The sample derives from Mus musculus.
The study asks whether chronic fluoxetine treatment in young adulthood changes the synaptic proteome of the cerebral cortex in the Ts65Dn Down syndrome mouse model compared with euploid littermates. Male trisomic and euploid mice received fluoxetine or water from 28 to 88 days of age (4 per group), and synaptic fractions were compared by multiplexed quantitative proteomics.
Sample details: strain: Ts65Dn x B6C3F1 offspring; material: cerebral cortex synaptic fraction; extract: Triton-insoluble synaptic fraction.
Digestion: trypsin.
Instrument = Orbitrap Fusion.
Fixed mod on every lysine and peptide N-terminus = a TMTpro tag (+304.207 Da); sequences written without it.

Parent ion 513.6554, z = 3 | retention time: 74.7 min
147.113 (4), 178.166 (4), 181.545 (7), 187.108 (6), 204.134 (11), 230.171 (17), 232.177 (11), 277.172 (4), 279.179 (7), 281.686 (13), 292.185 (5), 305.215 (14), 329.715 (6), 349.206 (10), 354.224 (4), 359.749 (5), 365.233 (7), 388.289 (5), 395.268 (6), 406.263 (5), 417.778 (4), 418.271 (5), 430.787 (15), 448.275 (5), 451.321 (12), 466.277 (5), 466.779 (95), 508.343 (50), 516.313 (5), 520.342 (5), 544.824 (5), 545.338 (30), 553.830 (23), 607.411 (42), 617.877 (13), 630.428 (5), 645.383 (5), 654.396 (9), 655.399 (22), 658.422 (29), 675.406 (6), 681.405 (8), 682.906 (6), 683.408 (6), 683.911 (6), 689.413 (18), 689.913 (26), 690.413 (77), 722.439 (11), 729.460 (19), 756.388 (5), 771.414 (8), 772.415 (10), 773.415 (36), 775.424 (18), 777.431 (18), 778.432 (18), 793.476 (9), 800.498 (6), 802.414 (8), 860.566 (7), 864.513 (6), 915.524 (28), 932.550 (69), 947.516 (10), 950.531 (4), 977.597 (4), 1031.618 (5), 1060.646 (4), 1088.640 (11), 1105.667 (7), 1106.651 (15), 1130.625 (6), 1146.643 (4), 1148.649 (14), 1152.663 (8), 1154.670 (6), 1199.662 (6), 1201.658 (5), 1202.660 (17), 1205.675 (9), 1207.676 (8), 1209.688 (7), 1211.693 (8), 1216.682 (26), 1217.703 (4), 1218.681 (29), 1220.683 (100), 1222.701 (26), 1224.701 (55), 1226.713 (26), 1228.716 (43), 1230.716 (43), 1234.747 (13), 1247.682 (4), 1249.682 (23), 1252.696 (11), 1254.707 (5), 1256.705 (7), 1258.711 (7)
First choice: TRLAADVGK
Posterior probability: 99%
Could also be: none close
Elemental formula: C55[13C]14H121N15[15N]4O19
Mass error: +0.4 ppm
Explained intensity: 31%
Cleavages seen: 8 of 8
Residues the ladder does not order: none
Peak identities: 281.686 [b2(2+)], 305.215 [intact tag], 329.715 [b3-NH3(2+)], 365.233 [b4-NH3(2+)], 406.263 [b1], 451.321 [y1], 466.779 [b6(2+)], 508.343 [y2], 516.313 [b7(2+)], 544.824 [b8(2+)], 545.338 [b2-NH3], 607.411 [y3], 658.422 [b3-NH3], 722.439 [y4], 729.460 [b4-NH3], 793.476 [y5], 800.498 [b5-NH3], 864.513 [y6], 915.524 [b6-NH3], 932.550 [b6], 977.597 [y7], 1031.618 [b7], 1060.646 [a8], 1088.640 [b8]